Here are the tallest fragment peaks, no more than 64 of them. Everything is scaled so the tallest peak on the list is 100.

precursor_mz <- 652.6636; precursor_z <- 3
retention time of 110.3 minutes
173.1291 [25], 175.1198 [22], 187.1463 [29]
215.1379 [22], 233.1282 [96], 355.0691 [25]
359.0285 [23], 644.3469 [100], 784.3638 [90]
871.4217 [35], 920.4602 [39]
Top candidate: LTPYGGPNHVEFPAPFGR
Estimated probability: 60%
Not ruled out: something unlisted 40%
Neutral mass: 1954.969 Da
Identified fragments:
175.12  y1
644.35  y6
920.46  y8
871.42  y16(2+)
215.14  b2
187.15  a2

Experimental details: Taxon: Caenorhabditis elegans. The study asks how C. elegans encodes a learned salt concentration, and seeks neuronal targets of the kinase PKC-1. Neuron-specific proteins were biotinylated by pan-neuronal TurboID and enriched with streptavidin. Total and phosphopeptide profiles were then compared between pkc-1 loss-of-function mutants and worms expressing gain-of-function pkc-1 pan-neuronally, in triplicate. Conditions of this sample: material: whole animals, neuronal proteins labelled by TurboID; genotype: pkc-1(nj3) loss of function; pan-neuronal TurboID; time: young adult; extract: streptavidin-enriched proteins, total peptides. The proteins underwent trypsin digestion. Spectra were acquired by HCD fragmentation; the instrument was Q Exactive HF.